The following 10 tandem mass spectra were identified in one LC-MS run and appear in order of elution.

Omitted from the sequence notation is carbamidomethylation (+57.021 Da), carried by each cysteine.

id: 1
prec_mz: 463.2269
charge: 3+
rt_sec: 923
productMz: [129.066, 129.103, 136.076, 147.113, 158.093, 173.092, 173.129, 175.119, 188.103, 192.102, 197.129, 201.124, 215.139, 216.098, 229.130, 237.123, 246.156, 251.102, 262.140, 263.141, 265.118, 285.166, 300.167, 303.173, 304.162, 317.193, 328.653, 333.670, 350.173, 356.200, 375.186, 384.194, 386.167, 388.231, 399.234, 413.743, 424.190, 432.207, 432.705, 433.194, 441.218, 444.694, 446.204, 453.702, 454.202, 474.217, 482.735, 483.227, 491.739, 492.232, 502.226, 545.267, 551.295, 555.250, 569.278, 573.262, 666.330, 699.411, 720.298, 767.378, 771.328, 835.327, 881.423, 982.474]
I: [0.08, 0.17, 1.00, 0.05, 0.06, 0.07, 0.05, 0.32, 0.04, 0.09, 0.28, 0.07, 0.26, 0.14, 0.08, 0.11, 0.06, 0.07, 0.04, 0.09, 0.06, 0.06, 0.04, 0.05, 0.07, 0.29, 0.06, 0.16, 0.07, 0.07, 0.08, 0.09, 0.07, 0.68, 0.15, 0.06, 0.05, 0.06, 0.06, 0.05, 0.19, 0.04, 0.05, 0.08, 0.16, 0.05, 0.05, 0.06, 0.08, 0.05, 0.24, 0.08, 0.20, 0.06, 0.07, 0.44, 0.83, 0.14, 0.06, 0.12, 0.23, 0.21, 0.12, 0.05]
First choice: EIYTNTPQHER
Estimated confidence: confident, 99%
Modifications: none | Share of listed intensity explained: 46% | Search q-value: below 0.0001 | Observed mass: 1386.659 Da | Order not fixed by the main ion series: E1-Y3
What each peak is:
- 136.076: immonium Y
- 666.330: y5
- 175.119: y1
- 215.139: a2
- 441.218: y3
- 333.670: y5++
- 216.098: internal TN
- 767.378: y6
- 881.423: y7
- 237.123: internal YT-CO
- 384.194: y6++
- 375.186: y6-H2O++
- 491.739: y8++
- 569.278: y4
- 304.162: y2
- 432.705: y7-NH3++
- 483.227: y8-NH3++
- 158.093: y1-NH3
- 432.207: y7-H2O++
- 265.118: internal YT
- 424.190: y3-NH3
- 982.474: y8
- 482.735: y8-H2O++
- 188.103: internal TN-CO
Probable co-eluting peptide: SREEAM[+15.9949]DYAAAR/3 at m/z 462.54, with y2 246.156, y3 317.193, y4 388.231, b4 502.226, y5 551.295, b5 573.262, b6 720.298, b7 835.327

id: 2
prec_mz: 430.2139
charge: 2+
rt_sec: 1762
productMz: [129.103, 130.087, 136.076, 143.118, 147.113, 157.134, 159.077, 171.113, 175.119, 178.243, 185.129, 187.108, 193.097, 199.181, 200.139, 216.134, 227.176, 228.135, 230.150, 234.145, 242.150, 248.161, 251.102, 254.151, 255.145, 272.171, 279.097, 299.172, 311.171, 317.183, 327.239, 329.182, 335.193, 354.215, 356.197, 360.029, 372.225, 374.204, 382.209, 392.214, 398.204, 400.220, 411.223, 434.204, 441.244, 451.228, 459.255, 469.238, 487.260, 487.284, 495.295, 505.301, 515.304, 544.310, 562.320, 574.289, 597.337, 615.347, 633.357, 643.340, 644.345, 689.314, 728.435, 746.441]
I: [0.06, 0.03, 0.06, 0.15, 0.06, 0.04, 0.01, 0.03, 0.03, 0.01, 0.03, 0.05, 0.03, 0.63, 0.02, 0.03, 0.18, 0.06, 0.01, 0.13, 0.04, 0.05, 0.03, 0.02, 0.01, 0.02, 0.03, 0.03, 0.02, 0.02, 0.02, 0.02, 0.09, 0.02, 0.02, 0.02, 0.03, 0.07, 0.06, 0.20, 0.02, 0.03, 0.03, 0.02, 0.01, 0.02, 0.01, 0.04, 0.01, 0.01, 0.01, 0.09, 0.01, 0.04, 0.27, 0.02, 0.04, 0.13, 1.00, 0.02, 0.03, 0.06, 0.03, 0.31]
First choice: GLDYYTK
Estimated confidence: probable, 90%
Modifications: none | Share of listed intensity explained: 12% | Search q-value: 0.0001 | Observed mass: 858.413 Da | Order not fixed by the main ion series: G1-L2
What each peak is:
- 143.118: a2
- 129.103: y1-H2O
- 136.076: immonium Y
- 689.314: y5
- 147.113: y1
- 248.161: y2
- 171.113: b2
- 411.223: y3
- 130.087: y1-NH3
- 574.289: y4
- 230.150: y2-H2O
Probable co-eluting peptide: ILAGLGTSK/2 at m/z 430.27, with b2 227.176, y2 234.145, y3 335.193, y4 392.214, y5 505.301, y6 562.320, y7 633.357, y8 746.441

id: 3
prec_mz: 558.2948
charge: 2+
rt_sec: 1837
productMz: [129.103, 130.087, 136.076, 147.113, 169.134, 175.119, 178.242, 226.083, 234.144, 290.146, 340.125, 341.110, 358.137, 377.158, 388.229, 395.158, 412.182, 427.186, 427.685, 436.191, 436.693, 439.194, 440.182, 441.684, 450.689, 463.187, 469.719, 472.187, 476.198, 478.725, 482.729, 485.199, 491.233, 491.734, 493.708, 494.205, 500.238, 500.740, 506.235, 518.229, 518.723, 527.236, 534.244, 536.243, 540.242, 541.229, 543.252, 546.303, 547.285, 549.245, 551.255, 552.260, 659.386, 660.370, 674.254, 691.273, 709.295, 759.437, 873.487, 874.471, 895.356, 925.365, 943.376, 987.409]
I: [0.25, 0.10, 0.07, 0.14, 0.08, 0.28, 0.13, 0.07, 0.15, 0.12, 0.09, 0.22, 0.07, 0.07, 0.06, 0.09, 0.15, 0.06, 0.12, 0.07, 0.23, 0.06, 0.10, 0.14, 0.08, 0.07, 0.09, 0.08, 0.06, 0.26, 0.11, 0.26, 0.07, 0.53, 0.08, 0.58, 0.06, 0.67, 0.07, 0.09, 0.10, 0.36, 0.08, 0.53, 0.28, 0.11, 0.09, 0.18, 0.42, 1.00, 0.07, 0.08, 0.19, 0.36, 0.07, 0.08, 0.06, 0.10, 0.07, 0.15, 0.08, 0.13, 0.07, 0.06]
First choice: QNDVLGTVNR
Estimated confidence: probable, 90%
Modifications: none | Share of listed intensity explained: 13% | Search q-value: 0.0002 | Observed mass: 1114.575 Da | Order not fixed by the main ion series: Q1-N2, G6-T7, V8-N9
What each peak is:
- 175.119: y1
- 341.110: b3-NH3
- 659.386: y6
- 546.303: y5
- 440.182: b4-NH3
- 340.125: b3-H2O
- 358.137: b3
- 226.083: b2-NH3
- 873.487: y8
- 388.229: y3
- 439.194: b4-H2O

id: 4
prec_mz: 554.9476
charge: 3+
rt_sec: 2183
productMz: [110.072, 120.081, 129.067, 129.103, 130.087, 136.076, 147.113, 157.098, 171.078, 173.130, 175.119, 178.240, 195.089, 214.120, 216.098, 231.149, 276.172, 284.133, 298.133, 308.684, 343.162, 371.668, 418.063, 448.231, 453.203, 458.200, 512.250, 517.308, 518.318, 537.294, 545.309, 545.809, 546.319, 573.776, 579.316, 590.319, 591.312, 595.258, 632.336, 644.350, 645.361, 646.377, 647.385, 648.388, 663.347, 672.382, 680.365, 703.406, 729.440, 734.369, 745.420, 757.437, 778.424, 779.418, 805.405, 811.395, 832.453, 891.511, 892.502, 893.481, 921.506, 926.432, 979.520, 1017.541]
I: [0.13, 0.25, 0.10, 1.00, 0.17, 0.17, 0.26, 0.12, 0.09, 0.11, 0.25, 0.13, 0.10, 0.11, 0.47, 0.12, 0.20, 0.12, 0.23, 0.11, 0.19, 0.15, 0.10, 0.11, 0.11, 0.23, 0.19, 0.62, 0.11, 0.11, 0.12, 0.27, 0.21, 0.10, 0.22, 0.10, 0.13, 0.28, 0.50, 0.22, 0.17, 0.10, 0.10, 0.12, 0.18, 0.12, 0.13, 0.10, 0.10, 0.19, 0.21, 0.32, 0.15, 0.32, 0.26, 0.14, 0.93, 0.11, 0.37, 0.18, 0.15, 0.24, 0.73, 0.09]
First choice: REGDHFYLQEQIK
Estimated confidence: confident, 99%
Modifications: none | Share of listed intensity explained: 25% | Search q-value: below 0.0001 | Observed mass: 1661.821 Da | Order not fixed by the main ion series: R1-D4, E10-I12
What each peak is:
- 129.103: y1-H2O
- 595.258: b5
- 147.113: y1
- 120.081: immonium F
- 298.133: b5++
- 458.200: b4
- 130.087: y1-NH3
- 645.361: y5
- 136.076: immonium Y
- 371.668: b6++
- 921.506: y7
- 110.072: immonium H
- 453.203: b7++
- 573.776: b9++

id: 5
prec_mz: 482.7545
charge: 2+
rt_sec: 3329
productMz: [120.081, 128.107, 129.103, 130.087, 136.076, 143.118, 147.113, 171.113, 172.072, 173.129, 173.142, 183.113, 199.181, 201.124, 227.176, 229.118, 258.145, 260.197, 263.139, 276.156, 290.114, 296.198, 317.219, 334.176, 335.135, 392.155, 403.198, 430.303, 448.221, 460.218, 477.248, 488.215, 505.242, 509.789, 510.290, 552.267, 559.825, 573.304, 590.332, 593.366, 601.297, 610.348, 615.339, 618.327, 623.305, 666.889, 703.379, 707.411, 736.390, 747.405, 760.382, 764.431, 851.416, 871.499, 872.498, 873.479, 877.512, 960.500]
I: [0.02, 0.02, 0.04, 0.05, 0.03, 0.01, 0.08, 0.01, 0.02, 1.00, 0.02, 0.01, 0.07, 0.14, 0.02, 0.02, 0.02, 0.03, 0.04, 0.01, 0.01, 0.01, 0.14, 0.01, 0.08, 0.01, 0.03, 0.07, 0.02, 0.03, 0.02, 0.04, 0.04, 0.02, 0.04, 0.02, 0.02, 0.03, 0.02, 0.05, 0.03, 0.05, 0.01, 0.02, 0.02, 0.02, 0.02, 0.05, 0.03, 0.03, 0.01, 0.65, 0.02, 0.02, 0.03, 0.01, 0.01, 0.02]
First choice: LDLAFEEK
Estimated confidence: probable, 90%
Modifications: none | Share of listed intensity explained: 14% | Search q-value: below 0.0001 | Observed mass: 963.494 Da | Order not fixed by the main ion series: F5-E6
What each peak is:
- 201.124: a2
- 147.113: y1
- 130.087: y1-NH3
- 129.103: y1-H2O
- 736.390: y6
- 851.416: y7
- 623.305: y5
- 258.145: y2-H2O
- 229.118: b2
- 552.267: y4
- 120.081: immonium F
- 276.156: y2
Probable co-eluting peptide: SLGNYIGIK/2 at m/z 482.78, with y2 260.197, y3 317.219, y4 430.303, y5 593.366, y6 707.411, y7 764.431, y8 877.512

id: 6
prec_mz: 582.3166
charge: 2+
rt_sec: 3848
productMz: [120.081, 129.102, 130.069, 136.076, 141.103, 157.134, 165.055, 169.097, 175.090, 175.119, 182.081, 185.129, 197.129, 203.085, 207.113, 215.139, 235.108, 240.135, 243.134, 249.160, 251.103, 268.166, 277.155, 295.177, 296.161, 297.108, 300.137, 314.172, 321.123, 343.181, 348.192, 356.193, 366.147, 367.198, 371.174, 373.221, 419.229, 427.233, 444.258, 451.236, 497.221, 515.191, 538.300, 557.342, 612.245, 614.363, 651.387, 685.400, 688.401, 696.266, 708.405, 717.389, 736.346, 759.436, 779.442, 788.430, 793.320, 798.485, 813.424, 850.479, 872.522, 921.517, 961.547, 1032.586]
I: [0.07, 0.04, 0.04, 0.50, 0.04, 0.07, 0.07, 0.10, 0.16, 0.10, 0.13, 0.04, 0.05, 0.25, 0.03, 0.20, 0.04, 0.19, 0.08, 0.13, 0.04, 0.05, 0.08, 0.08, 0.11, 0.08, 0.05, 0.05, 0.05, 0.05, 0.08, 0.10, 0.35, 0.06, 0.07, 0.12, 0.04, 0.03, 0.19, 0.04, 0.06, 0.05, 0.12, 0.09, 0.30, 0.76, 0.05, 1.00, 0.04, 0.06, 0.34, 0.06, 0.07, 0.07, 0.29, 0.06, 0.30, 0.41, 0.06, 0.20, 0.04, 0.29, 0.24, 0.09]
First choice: MAYLAGLAPTR
Estimated confidence: confident, 99%
Modifications: none | Share of listed intensity explained: 54% | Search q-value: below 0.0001 | Observed mass: 1162.619 Da | Order not fixed by the main ion series: P9-T10
What each peak is:
- 685.400: y7
- 614.363: y6
- 136.076: immonium Y
- 798.485: y8
- 366.147: b3
- 203.085: b2
- 961.547: y9
- 444.258: y4
- 175.090: a2
- 249.160: internal YL-CO
- 373.221: y3
- 356.193: y3-NH3
- 175.119: y1
- 557.342: y5
- 1032.586: y10
- 348.192: internal AYL
- 277.155: internal YL
- 157.134: internal LA-CO
- 419.229: internal AYLA
- 185.129: internal LA
- 235.108: internal AY
- 207.113: internal AY-CO
- 427.233: y4-NH3
Probable co-eluting peptide: APAMPPGGGMDY/2 at m/z 582.25, with b2 169.097, y1 182.081, b3 240.135, y2 297.108, b4 371.174, y7 696.266, b9 736.346, y8 793.320

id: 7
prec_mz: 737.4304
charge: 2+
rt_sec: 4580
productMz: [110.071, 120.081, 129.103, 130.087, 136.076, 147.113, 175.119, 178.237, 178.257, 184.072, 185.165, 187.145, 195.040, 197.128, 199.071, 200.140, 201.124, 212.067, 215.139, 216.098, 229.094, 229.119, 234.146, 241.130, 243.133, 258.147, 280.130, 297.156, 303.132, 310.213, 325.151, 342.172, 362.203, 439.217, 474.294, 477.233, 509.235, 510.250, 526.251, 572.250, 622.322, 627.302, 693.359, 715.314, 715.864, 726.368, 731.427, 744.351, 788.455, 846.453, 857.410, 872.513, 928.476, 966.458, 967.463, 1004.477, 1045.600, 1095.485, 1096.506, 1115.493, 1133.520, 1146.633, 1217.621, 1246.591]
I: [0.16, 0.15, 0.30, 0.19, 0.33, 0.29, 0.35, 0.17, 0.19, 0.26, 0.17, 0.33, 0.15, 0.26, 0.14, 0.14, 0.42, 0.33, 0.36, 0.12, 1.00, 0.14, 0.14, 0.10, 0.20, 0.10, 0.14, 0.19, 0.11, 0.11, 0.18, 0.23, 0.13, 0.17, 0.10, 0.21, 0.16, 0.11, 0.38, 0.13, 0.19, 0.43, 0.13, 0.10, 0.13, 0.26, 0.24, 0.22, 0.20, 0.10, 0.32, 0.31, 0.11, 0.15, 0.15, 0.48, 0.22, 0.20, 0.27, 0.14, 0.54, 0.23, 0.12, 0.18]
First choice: ITLTGSITVQELAK
Estimated confidence: probable, 90%
Modifications: none | Share of listed intensity explained: 21% | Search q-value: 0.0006 | Observed mass: 1472.846 Da | Order not fixed by the main ion series: I1-T2, G5-I7, T8-A13
What each peak is:
- 201.124: y2-NH3
- 215.139: b2
- 187.145: a2
- 129.103: y1-H2O
- 147.113: y1
- 197.128: b2-H2O
- 1146.633: y11
- 1045.600: y10
- 788.455: y7
- 130.087: y1-NH3
- 200.140: y2-H2O
- 310.213: b3-H2O
Probable co-eluting peptide: NNIEFMVTSYEK/2 at m/z 737.85, with b2 229.094, y3 439.217, y4 526.251, y5 627.302, y6 726.368, y7 857.410, y8 1004.477, y9 1133.520

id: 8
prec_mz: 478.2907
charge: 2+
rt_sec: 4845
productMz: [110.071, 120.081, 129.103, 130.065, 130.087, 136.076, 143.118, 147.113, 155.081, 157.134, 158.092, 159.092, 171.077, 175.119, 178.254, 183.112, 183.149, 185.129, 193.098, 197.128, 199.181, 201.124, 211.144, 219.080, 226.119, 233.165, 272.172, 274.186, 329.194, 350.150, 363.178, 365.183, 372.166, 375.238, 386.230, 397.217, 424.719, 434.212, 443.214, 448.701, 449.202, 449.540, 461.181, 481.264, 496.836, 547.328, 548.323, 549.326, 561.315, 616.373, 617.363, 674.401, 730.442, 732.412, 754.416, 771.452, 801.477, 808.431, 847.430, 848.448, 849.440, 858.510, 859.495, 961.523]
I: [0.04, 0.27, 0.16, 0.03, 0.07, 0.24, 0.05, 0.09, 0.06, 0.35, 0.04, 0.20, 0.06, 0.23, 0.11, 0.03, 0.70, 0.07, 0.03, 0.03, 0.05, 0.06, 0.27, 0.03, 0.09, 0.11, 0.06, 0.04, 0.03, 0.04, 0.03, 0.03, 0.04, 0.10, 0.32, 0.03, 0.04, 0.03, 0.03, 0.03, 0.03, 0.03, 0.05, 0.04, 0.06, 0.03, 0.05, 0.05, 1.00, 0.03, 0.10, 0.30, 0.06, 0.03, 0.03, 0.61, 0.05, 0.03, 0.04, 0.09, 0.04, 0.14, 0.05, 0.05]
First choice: ALPIWSLR
Estimated confidence: confident, 99%
Modifications: none | Share of listed intensity explained: 59% | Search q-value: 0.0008 | Observed mass: 954.567 Da | Order not fixed by the main ion series: A1-L2, S6-L7
What each peak is:
- 561.315: y4
- 183.149: internal LP-CO
- 771.452: y6
- 157.134: a2
- 386.230: y6++
- 674.401: y5
- 211.144: internal LP
- 175.119: y1
- 159.092: immonium W
- 375.238: y3
- 185.129: b2
- 201.124: internal SL
- 158.092: y1-NH3
- 183.112: internal SL-H2O
- 329.194: y5-NH3++

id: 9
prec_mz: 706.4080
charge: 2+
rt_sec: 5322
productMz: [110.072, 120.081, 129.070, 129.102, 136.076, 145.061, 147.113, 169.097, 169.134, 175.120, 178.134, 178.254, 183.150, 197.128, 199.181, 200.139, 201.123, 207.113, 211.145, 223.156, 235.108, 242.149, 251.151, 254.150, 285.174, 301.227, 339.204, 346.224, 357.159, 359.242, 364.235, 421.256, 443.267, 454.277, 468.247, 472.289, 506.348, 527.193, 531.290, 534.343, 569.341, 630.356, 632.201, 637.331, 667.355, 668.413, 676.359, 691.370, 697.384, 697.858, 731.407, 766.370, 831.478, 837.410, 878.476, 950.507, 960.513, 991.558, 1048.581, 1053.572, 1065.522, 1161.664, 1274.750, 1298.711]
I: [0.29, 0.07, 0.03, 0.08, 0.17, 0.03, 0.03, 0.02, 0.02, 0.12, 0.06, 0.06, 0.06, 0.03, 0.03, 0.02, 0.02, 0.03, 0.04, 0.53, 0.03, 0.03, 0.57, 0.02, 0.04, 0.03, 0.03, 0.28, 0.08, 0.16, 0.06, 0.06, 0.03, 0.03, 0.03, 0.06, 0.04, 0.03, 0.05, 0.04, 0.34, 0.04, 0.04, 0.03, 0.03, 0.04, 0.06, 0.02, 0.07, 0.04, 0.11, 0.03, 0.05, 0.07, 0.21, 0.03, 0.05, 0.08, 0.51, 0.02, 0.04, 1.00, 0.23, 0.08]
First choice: HLLGLFTVGDLAR
Estimated confidence: confident, 99%
Modifications: none | Share of listed intensity explained: 67% | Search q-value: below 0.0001 | Observed mass: 1410.801 Da | Order not fixed by the main ion series: G9-D10, L11-A12
What each peak is:
- 1161.664: y11
- 251.151: b2
- 223.156: a2
- 1048.581: y10
- 110.072: immonium H
- 346.224: b3-H2O
- 1274.750: y12
- 878.476: y8
- 359.242: y3
- 175.120: y1
- 731.407: y7
- 991.558: y9
- 120.081: immonium F
- 364.235: b3
- 421.256: b4
- 531.290: y5
- 630.356: y6
- 506.348: a5
- 534.343: b5
- 201.123: internal TV
- 1053.572: b10
Probable co-eluting peptide: YALDIAEGYLER/2 at m/z 706.86, with b2 235.108, y5 637.331, y6 766.370, y7 837.410, y9 1065.522

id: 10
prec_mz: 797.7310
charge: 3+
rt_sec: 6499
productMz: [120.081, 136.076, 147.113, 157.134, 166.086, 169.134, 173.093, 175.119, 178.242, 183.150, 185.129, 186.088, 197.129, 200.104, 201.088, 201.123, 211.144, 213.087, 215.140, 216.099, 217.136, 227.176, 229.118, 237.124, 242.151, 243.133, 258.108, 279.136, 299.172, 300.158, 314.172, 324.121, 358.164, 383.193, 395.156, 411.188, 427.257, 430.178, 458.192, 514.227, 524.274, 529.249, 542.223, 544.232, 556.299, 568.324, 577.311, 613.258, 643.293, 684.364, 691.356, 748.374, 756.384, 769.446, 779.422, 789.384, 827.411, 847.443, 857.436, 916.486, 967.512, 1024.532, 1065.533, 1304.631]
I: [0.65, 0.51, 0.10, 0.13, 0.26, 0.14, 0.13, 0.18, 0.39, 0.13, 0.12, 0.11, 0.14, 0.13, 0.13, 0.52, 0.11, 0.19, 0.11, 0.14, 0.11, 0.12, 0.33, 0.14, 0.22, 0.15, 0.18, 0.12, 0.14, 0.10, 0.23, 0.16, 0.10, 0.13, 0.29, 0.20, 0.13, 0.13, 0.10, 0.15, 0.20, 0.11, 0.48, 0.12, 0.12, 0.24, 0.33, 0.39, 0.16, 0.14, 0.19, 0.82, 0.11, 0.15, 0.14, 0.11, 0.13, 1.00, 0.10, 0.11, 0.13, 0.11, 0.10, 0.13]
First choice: DLEGEVIAFIDDNIVGNPAYAR
Estimated confidence: confident, 99%
Modifications: none | Share of listed intensity explained: 42% | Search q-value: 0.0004 | Observed mass: 2390.171 Da | Order not fixed by the main ion series: D1-L2, G4-E5, F9-I10, D11-I14, P18-A21
What each peak is:
- 847.443: y8
- 748.374: y7
- 120.081: immonium F
- 201.123: a2
- 136.076: immonium Y
- 577.311: y5
- 229.118: b2
- 691.356: y6
- 175.119: y1
- 643.293: b6
- 1304.631: y12
- 827.411: b8
- 544.232: b5
- 756.384: b7
- 300.158: internal LEG
- 458.192: internal IDDN
- 358.164: b3

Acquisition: Sample from Moorella thermoacetica ATCC 39073. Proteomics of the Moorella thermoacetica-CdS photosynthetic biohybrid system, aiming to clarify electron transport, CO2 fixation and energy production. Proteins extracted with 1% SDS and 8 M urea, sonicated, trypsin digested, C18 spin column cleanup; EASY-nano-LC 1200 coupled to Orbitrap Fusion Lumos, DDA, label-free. Sample details: strain: ATCC 39073. Digestion was done with trypsin. The mass spectrometer used was Orbitrap Fusion Lumos, with HCD as the fragmentation method.